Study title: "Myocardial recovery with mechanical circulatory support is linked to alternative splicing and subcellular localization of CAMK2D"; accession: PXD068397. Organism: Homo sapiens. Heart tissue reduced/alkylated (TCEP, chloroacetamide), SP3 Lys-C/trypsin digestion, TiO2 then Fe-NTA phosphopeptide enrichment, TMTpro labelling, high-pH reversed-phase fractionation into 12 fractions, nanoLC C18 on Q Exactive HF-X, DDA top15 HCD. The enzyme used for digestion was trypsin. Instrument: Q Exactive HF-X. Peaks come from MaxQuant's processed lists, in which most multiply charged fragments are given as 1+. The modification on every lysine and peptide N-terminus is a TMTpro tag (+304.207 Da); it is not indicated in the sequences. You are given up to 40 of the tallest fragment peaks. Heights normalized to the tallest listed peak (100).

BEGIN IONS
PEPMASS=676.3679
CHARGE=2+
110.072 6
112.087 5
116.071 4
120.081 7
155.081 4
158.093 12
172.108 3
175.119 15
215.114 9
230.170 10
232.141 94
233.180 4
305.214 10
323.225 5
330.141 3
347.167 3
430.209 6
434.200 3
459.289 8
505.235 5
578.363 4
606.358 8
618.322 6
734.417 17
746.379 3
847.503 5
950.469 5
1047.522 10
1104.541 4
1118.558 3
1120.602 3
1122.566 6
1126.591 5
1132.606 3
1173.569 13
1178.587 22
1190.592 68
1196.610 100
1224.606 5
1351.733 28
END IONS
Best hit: PGFQLASDGR, 99%
Formula: C53[13C]7H95N15[15N]2O18 | Error: -0.3 ppm | Intensity explained: 48% | Bond coverage: 9 of 9
Interpreted peaks:
y2	232.141
p	1351.733
b4	734.417
y1	175.119
y1-NH3	158.093
intact tag	305.214
y2-NH3	215.114
b3	606.358
b2	459.289
Imm-F	120.081
y6	618.322
y9	950.469
Imm-R-NH3	112.087
b5	847.503
y5	505.235
a3	578.363
y7	746.379
y3	347.167
y4	434.200
y3-NH3	330.141
b8	1120.602